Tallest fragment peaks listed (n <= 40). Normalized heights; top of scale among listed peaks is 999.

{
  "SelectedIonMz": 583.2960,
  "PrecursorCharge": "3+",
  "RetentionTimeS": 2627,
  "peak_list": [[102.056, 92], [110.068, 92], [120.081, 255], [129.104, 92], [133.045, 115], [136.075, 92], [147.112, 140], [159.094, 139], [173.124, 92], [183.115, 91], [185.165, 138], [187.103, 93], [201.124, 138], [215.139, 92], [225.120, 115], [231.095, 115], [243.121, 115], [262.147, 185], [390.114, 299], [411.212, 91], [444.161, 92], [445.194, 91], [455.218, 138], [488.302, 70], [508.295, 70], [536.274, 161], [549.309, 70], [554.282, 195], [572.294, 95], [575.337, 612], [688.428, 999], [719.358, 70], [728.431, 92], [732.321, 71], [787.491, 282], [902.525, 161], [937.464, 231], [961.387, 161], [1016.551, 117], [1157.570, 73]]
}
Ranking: {"ELETVC(cam)NDVLSLLDK": "99%"}
Formula: C74H126N18O28S | Calculated monoisotopic mass: 1746.8710 Da | Cleavages seen: 8 of 14 | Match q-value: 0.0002 | From protein: 14-3-3 protein eta (YWHAH, Q04917) | Position in protein: 92-106 | Neutral mass: 1746.866 Da
Annotated peaks:
102.06: a1
147.11: y1
201.12: int(TV)
215.14: a2
225.12: b2-H2O
231.10: int(ET)
455.22: b4-H2O
488.30: y4
554.28: b5-H2O
572.29: b5
575.34: y5
688.43: y6
732.32: b6
787.49: y7
902.53: y8
961.39: b8
1016.55: y9

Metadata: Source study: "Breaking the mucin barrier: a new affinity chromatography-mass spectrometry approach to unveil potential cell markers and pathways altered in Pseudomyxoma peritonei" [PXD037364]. Species in the dataset: Homo sapiens and Trypanosoma cruzi cruzi. The peptides result from digestion with trypsin. The peptides were measured on TripleTOF 6600.